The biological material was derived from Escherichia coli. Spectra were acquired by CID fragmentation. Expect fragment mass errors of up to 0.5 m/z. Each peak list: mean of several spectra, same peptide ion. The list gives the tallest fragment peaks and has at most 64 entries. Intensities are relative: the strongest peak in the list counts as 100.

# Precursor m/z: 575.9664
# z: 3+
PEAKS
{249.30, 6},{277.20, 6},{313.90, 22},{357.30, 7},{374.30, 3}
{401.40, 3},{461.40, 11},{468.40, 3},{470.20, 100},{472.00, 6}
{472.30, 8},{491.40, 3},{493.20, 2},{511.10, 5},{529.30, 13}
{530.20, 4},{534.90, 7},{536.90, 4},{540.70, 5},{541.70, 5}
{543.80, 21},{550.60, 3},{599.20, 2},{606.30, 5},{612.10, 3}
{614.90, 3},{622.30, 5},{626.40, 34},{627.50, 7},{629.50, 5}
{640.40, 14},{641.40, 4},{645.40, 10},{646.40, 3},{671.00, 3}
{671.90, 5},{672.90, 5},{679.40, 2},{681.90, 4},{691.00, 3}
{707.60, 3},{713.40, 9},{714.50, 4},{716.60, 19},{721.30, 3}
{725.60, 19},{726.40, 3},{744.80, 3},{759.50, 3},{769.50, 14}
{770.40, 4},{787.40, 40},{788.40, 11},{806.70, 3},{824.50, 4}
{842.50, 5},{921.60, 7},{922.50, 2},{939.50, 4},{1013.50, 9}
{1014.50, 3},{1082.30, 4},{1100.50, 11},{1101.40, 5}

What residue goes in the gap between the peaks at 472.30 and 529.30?
Subtraction gives 57.00, which matches the residue mass of glycine (G) (57.02).

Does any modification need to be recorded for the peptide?
None to report.

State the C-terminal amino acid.
That is arginine (R).

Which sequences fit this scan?
LYSFEFPESPGALLR
How sure: firm, 99%

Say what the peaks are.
{"401.40": "y3", "472.30": "y4", "529.30": "y5", "626.40": "y6", "313.90": "y6^2+", "713.40": "y7", "357.30": "y7^2+", "842.50": "y8", "939.50": "y9", "470.20": "y9^2+", "543.80": "y10^2+", "681.90": "y12^2+", "725.60": "y13^2+", "277.20": "b2", "640.40": "b5", "787.40": "b6", "1013.50": "b8", "1100.50": "b9", "824.50": "y8-H2O", "461.40": "y9-H2O^2+", "716.60": "y13-H2O^2+", "622.30": "b5-H2O", "530.20": "y5 13C", "627.50": "y6 13C", "641.40": "b5 13C", "714.50": "y7 13C", "788.40": "b6 13C", "1014.50": "b8 13C", "1101.40": "b9 13C"}

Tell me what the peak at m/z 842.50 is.
m/z 842.50 is due to y8, that is, the last 8 residues (ESPGALLR), charge 1+.

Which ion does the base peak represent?
m/z 470.20 represents y9^2+, namely the last 9 residues (PESPGALLR), charge 2+.